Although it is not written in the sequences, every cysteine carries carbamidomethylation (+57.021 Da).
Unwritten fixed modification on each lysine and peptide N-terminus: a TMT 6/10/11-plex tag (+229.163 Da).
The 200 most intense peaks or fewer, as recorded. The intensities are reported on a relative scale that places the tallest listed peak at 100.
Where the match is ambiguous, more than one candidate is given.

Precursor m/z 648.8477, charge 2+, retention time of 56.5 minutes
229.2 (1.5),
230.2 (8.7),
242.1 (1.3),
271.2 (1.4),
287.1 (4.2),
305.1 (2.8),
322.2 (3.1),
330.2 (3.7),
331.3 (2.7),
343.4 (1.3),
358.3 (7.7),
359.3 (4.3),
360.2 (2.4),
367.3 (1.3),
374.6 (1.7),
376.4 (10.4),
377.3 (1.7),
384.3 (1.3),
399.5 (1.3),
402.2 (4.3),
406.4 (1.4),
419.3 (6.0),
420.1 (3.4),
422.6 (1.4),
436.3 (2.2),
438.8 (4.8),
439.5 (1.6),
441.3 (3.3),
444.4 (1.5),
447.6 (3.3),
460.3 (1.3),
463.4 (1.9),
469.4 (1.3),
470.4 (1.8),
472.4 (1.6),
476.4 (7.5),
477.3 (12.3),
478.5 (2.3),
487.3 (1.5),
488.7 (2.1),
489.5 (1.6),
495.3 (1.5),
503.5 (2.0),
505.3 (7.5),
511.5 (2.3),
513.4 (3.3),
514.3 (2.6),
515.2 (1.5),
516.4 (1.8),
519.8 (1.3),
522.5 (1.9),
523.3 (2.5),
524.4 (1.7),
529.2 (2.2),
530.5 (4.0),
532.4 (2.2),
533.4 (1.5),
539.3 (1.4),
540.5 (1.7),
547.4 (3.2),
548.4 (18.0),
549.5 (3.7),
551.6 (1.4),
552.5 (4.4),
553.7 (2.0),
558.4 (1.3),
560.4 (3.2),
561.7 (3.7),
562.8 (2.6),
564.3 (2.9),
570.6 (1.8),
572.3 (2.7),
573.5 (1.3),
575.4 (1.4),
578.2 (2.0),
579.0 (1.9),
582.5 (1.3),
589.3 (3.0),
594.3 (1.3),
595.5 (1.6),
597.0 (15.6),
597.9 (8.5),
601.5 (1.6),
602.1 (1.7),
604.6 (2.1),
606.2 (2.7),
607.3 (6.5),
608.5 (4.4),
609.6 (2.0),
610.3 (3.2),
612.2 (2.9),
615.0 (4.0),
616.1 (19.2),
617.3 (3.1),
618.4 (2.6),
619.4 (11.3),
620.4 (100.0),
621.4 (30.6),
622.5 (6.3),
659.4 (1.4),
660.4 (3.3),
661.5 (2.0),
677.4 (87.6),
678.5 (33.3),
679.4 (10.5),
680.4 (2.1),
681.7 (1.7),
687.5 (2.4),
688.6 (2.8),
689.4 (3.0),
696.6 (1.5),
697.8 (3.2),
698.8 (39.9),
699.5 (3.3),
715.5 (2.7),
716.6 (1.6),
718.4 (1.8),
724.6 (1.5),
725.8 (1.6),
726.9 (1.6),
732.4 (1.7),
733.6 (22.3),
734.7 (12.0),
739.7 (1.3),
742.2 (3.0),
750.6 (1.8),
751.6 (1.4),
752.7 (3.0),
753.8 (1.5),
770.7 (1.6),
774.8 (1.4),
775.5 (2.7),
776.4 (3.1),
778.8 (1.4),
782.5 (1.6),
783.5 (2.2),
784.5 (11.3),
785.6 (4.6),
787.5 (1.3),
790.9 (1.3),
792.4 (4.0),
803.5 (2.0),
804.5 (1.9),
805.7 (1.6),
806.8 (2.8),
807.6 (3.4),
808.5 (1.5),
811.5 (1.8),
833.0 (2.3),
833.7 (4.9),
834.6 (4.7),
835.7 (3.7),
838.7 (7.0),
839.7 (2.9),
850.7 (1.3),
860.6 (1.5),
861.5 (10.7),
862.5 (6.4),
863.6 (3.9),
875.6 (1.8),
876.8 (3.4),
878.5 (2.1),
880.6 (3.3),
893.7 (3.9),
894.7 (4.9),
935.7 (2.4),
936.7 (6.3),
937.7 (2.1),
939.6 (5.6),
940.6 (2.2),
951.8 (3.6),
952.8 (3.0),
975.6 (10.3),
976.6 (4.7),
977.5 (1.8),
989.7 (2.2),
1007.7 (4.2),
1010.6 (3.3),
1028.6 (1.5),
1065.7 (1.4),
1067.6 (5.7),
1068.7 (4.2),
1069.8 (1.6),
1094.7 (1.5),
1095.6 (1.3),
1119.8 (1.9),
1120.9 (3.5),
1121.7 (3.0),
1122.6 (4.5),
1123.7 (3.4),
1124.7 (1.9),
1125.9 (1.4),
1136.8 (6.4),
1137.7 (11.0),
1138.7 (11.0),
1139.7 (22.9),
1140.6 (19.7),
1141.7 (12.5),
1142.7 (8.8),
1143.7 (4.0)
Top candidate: GAFDLQNFR
Assignment confidence: confident
Modifications: only the fixed ones | Formula: C56[13C]4H90N15[15N]O16 | Theoretical neutral mass: 1295.6825 Da | Cleavages seen: 7 of 8 | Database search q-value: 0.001 | Protein's organism: Pelagomonas calceolata | Neutral mass: 1295.681 Da
Assignments: [(620.4, "b4"), (677.4, "y5"), (678.5, "y5 M+1"), (621.4, "b4 M+1"), (477.3, "a3"), (861.5, "b6"), (975.6, "b7"), (358.3, "b2"), (505.3, "b3"), (862.5, "b6 M+1"), (419.3, "y3-NH3"), (939.6, "y7"), (976.6, "b7 M+1"), (1122.6, "b8"), (792.4, "y6"), (1123.7, "b8 M+1"), (660.4, "y5-NH3"), (1010.6, "y8"), (322.2, "y2"), (715.5, "b5-H2O"), (436.3, "y3"), (940.6, "y7 M+1")]

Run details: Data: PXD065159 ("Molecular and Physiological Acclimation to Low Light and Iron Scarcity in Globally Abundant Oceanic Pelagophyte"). Source organism: Pelagomonas calceolata. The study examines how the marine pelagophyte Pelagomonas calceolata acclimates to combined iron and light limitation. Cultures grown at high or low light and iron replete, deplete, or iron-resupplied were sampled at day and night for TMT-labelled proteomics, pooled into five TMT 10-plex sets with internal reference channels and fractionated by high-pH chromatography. The sample: strain: CCMP1756; material: cells; medium: Aquil synthetic seawater; mixed conditions: iron replete, deplete and resupply at high and low light, day and night, plus pooled reference; fraction: 3. Protease for the digest: trypsin. The mass spectrometer used was LTQ Orbitrap Velos, with CID as the fragmentation method. Fragment m/z values are accurate only to about 0.5.